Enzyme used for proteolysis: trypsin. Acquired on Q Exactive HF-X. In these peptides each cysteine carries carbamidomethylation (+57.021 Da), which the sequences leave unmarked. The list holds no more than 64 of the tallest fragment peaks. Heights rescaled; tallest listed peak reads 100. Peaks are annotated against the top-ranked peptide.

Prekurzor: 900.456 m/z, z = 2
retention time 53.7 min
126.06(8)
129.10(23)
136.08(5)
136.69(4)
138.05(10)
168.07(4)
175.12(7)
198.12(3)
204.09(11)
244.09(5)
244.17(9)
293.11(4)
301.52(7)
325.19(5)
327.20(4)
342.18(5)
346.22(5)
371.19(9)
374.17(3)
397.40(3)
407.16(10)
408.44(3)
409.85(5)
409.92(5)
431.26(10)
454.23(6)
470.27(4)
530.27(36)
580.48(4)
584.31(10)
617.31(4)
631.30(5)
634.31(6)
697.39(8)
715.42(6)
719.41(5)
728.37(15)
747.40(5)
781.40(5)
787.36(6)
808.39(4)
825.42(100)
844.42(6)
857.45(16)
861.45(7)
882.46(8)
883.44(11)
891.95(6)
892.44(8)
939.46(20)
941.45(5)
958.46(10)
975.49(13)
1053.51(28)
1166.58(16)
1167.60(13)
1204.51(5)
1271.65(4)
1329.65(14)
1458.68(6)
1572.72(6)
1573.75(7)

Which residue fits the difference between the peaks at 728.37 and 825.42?
A residue mass of 97.05, that of proline (P), matches the observed gap of 97.05.

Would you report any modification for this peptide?
No modifications to list.

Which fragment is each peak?
y1 (175.12), y5 (530.27), y7 (728.37), y8 (825.42), y9 (939.46), y10 (1053.51), y11 (1166.58), y12 (1329.65), y13 (1458.68), y14 (1572.72), b5 (634.31), b6 (747.40), b7 (861.45), b8 (975.49), y8-NH3 (808.39), b3-NH3 (325.19), b4-NH3 (454.23), b7-NH3 (844.42), b8-NH3 (958.46), a6 (719.41), p-NH3 2+ (891.95), internal NE (244.09), internal EY (293.11), internal LNN (342.18), internal NEY (407.16), imm. Y (136.08)

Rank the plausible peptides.
1) KVNEYLNNPPTPGSNR (prob. 0.99)